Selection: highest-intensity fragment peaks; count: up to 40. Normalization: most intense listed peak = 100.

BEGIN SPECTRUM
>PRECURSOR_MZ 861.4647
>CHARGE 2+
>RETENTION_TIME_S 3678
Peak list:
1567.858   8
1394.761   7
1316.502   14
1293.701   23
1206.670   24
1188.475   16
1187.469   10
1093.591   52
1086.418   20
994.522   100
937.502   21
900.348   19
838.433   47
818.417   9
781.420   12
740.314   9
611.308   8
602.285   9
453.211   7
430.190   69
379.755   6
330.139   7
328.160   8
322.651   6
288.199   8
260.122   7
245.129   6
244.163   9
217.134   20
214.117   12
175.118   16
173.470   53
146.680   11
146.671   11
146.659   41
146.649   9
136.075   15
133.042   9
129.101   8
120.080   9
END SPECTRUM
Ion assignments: {"y_1+ +R": 175.118, "y_2+ +L": 288.199, "y_6+": 781.420, "y_7+ +G": 838.433, "y_8+ +V": 937.502, "y_9+ +G": 994.522, "y_10+ +V": 1093.591, "y_11+ +L": 1206.670, "y_12+ +S": 1293.701, "y_13+ +T": 1394.761, "b_2+ +VN": 214.117, "b_3+ +N": 328.160, "b_6-H2O+": 611.308, "internal NNT": 330.139, "Imm-Y": 136.075}
Suggested sequence: VNNTSLVGVGYTQTLR
Confidence: almost certain, 99%
Next best: none in contention
Formula: C74H124N22O25
Calculated monoisotopic mass: 1720.9108 Da
Bond coverage: 11 of 15
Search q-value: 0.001
Neutral mass: 1720.915 Da

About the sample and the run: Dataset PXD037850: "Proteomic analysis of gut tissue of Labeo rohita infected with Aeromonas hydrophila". Sampled organism(s): Labeo rohita. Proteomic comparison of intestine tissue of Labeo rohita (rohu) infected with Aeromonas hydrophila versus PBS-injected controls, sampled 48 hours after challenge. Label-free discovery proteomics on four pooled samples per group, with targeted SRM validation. The sample: material: intestine tissue; treatment: vehicle (PBS injection); time: 48 hours post infection. Digest: trypsin. Which instrument and fragmentation? Orbitrap Fusion and HCD.